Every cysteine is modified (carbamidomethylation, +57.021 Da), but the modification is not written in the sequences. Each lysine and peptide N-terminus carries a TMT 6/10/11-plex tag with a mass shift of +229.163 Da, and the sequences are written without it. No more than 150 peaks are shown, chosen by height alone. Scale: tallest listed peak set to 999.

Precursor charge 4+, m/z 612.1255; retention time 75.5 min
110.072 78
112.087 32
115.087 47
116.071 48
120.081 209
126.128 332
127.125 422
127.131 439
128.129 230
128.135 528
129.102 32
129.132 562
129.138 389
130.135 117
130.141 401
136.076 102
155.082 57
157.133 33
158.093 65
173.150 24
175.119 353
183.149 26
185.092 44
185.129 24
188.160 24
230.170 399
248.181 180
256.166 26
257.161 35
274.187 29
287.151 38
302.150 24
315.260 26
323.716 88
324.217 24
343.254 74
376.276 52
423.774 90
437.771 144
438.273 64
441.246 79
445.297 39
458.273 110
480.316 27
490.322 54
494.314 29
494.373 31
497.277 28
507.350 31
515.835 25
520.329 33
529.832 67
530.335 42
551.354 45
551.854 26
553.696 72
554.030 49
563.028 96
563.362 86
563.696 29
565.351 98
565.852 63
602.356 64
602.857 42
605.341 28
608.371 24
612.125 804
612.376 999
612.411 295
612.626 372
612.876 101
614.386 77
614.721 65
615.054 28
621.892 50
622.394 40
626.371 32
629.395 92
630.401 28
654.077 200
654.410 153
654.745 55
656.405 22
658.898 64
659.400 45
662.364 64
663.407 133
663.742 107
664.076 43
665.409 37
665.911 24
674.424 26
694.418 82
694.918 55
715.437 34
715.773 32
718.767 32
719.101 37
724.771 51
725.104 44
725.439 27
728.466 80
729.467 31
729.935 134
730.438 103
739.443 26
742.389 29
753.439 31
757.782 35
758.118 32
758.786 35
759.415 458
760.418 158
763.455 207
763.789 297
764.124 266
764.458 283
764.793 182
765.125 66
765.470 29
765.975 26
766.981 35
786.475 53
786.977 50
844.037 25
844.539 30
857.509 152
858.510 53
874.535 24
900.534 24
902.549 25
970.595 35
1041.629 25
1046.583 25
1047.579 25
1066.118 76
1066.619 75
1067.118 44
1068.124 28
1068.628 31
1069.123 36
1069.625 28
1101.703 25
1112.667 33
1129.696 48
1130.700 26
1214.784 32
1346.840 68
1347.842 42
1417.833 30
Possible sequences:
- IFRVEIAAISKPGFPSVR - very strong, 99%
Modifications: only the fixed ones
Explained intensity: 73%
Backbone bonds with an ion: 15 of 17
Residues the ladder does not order: V4-E5, P15-S16
Peak assignments:
p^4+ iso1 612.376
p^4+ 612.125
reporter 129.132
reporter 128.135
y7 759.415
reporter 127.131
reporter 127.125
reporter 130.141
tag ion 230.170
reporter 129.138
p^4+ iso2 612.626
y1 175.119
reporter 126.128
reporter 128.129
imm(F) 120.081
y7 iso1 760.418
b5-NH3 857.509
b5^2+ 437.771
y12^2+ 729.935
b14^3+ 663.407
reporter 130.135
y4 458.273
b14^3+ iso1 663.742
y12^2+ iso1 730.438
p^4+ iso3 612.876
b8^2+ 565.351
b11^3+ 563.028
b3-NH3 629.395
b3^2+ 323.716
b11^3+ iso1 563.362
y11^2+ 694.418
b4-NH3 728.466
y4-NH3 441.246
b13^3+ 614.386
b1 343.254
b7^2+ 529.832
y1-NH3 158.093
b13^3+ iso1 614.721
y10^2+ 658.898
y6 662.364
b5^2+ iso1 438.273
y9^2+ 602.356
b8^2+ iso1 565.852
internal PG 155.082
y11^2+ iso1 694.918
b2 490.322
y13^2+ 786.475
b5-NH3 iso1 858.510
b16^3+ 724.771
b9^2+ 621.892
y13^2+ iso1 786.977
b8 1129.696
y10^2+ iso1 659.400
b16^3+ iso1 725.104
internal PS 185.092
b14^3+ iso2 664.076
y9^2+ iso1 602.857
b7^2+ iso1 530.335
b9^2+ iso1 622.394
internal SK 445.297
b10^2+ 665.409
b6-NH3 970.595
y2-NH3 257.161
internal IA-CO 157.133
b8-NH3 1112.667
imm(R-NH3) 112.087
b4-NH3 iso1 729.467
b11^2+ iso1 844.539
b11^3+ iso2 563.696
y2 274.187
b6^2+ 494.314
y7-NH3 742.389
b3-NH3 iso1 630.401
y5 605.341
b13^3+ iso2 615.054
b16^3+ iso2 725.439
a1 315.260
internal IAA 256.166
b8 iso1 1130.700
a8 1101.703
b7-NH3 1041.629
b11^2+ 844.037
b5 874.535
y15^2+ 900.534
b3^2+ iso1 324.217
internal PGF 302.150
b10^2+ iso1 665.911
internal IA 185.129
b10-H2O^2+ 656.405

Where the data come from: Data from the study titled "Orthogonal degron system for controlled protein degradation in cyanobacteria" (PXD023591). Taxon: Synechococcus elongatus PCC 7942 = FACHB-805. The study installs and optimizes an orthogonal degron system for inducible, controlled protein degradation in the cyanobacterium Synechococcus elongatus PCC 7942. Proteome-wide effects were assessed by TMT-labelled quantitative proteomics comparing uninduced cultures with cultures induced for 2 h and 4 h, three replicates each, all multiplexed in one run. The protease used was trypsin.